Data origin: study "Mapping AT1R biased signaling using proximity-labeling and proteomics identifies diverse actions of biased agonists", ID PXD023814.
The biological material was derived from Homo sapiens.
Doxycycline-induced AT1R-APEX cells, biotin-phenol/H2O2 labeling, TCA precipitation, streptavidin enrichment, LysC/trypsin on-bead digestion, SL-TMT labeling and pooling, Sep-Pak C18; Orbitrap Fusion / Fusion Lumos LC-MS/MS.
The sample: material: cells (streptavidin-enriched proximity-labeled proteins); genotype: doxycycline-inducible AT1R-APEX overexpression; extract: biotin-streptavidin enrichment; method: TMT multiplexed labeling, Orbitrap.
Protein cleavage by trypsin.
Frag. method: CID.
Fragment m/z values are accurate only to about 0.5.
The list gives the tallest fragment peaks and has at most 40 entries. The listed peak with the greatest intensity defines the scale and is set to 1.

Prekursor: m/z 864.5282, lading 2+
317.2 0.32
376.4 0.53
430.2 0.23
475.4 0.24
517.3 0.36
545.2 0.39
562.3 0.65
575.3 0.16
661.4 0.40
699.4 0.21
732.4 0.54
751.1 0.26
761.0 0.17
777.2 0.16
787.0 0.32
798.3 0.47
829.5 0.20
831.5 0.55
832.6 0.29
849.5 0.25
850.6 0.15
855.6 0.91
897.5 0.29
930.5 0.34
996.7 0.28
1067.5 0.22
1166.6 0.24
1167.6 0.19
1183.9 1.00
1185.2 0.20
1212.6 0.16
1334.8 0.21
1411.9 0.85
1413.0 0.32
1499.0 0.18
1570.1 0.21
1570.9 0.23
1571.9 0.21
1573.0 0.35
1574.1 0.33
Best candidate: (+229.16)-SPMPGVVVAVSVK(+229.16) (confidence 0.99)
Mass error: -0.2 ppm | Explained intensity: 72% | Bonds covered: 10 of 12 | Observed mass: 1727.042 Da | Stretches of unproven order: P2-M3, P4-G5
Interpreted peaks: 376.4: y1, 475.4: y2, 562.3: y3, 661.4: y4, 732.4: y5, 831.5: y6, 930.5: y7, 1183.9: y10, 1411.9: y12, 317.2: b1, 545.2: b3, 699.4: b5, 798.3: b6, 897.5: b7, 996.7: b8, 1067.5: b9, 1166.6: b10, 1334.8: b12-H2O, 517.3: a3, 855.6: precursor-H2O^2, 832.6: y6 M+1, 1167.6: b10 M+1, 1413.0: y12 M+1